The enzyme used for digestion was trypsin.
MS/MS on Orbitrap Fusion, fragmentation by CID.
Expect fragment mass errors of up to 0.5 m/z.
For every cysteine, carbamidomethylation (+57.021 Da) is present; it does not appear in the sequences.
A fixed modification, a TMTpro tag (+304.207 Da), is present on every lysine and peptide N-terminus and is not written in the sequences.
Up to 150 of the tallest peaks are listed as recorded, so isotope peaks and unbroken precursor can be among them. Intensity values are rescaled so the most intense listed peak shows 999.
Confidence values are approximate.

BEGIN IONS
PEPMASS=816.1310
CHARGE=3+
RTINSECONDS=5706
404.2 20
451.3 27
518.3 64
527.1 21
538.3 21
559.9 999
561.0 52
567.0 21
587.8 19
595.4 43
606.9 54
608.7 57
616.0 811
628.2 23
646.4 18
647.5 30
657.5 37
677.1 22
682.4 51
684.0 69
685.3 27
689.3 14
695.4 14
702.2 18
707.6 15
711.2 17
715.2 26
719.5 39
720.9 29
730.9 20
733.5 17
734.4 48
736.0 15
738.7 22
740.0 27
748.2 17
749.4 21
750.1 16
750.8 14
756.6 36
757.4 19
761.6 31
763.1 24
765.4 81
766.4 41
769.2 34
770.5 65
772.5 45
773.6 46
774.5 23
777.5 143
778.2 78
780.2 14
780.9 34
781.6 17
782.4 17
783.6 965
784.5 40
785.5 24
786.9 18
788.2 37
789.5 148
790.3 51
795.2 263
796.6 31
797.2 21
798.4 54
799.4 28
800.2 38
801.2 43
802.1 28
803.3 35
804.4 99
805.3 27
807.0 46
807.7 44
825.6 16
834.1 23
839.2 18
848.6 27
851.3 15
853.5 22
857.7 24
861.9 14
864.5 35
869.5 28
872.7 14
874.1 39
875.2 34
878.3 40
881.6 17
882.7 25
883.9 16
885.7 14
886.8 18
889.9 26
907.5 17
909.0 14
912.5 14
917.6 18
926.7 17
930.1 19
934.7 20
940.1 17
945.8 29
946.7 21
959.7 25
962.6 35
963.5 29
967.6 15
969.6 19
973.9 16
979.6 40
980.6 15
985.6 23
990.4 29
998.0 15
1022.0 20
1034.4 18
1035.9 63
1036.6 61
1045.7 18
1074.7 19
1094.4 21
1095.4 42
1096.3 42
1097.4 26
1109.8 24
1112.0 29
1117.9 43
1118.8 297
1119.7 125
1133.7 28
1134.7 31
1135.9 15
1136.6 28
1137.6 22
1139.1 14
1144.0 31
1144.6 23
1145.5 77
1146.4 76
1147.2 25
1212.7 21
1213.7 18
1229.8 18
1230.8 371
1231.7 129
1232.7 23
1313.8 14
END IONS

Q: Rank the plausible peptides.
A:
* VKAQT(+79.97)PPGPSLSGSK	90%

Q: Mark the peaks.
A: 451.3 y1; 538.3 y2; 595.4 y3; 682.4 y4; 979.6 y7; 1133.7 y9; 1230.8 y10; 616.0 y10 2+; 1118.8 b5-H3PO4; 559.9 b5-H3PO4 2+; 834.1 b11-H3PO4 2+; 777.5 y5-H2O or b10-H3PO4 2+; 783.6 parent-H3PO4 3+; 980.6 y7 isotope; 1119.7 b5-H3PO4 isotope; 1231.7 y10 isotope

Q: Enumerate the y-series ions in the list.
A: y1, y2, y3, y4, y7, y9 and y10.

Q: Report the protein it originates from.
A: Serine/arginine repetitive matrix protein 2 (SRRM2, Q9UQ35), residues 999 to 1013.

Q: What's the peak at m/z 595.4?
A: That's y3 at m/z 595.4, in other words the last 3 residues (GSK), charge 1+.

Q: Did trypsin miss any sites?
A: n = 1; after K2.